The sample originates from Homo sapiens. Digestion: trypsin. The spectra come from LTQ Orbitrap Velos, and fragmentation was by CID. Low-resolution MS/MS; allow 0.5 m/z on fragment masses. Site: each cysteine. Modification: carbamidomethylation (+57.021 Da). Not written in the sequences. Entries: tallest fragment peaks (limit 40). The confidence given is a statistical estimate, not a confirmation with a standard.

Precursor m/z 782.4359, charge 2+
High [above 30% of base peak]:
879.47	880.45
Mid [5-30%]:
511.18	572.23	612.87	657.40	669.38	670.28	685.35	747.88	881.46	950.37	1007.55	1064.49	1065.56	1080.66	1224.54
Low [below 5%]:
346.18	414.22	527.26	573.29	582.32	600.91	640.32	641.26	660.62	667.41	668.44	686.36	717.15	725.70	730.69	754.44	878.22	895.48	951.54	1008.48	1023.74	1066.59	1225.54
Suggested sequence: LLLCGGAPLSATTQR[+6.0201]
Assignment confidence: 99%
Mods: a heavy SILAC label on R15
Calculated monoisotopic mass: 1562.8546 Da
Precursor error: +1.7 ppm
Share of listed intensity explained: 75%
Backbone bonds with an ion: 8 of 14
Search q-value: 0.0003
Protein's organism: Homo sapiens
Neutral mass: 1562.857 Da
Residues the ladder does not order: P8-L9, T12-R15
Labelled peaks: 511.18 = y4; 582.32 = y5; 669.38 = y6; 879.47 = y8; 950.37 = y9; 1007.55 = y10; 1064.49 = y11; 1224.54 = y12; 612.87 = y12++; 685.35 = b7; 895.48 = b9; 667.41 = b7-H2O; 657.40 = a7; 754.44 = a8; 670.28 = y6 isotope; 686.36 = b7 isotope; 880.45 = y8 isotope; 951.54 = y9 isotope; 1008.48 = y10 isotope; 1065.56 = y11 isotope; 1225.54 = y12 isotope